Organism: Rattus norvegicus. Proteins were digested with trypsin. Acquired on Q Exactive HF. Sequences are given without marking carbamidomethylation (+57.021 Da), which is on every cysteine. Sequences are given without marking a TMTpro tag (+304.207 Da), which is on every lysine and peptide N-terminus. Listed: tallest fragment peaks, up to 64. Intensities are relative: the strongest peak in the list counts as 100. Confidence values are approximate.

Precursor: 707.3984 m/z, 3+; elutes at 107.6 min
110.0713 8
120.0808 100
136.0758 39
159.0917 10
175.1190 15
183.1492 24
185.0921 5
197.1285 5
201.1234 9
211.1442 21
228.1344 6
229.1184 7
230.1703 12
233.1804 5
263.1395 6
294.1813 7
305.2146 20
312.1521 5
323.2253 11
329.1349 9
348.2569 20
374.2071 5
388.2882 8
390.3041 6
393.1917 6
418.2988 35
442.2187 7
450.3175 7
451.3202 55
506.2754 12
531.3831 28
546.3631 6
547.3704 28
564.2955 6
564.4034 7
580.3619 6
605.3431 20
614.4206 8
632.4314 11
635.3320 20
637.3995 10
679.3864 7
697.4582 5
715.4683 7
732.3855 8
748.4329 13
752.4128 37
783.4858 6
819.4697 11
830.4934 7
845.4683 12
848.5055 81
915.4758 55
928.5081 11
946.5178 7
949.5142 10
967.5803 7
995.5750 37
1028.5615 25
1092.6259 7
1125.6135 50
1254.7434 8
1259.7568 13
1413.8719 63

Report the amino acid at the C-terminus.
R = arginine.

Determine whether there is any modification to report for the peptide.
Nope.

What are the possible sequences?
IITTDFPLYFVIMSR (confidence 99%)

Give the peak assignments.
y(1) = 175.12, y(3) = 393.19, y(4) = 506.28, y(5) = 605.34, y(6) = 752.41, y(7) = 915.48, y(8) = 1028.56, y(9) = 1125.61, b(1) = 418.30, b(2) = 531.38, b(3) = 632.43, b(5) = 848.51, b(6) = 995.58, b(7) = 1092.63, b(3)-H2O = 614.42, b(4)-H2O = 715.47, b(5)-H2O = 830.49, a(1) = 390.30, a(6) = 967.58, int. PL-CO = 183.15, int. PL = 211.14, int. PLY = 374.21, imm(F) = 120.08, imm(Y) = 136.08, cleaved tag = 305.21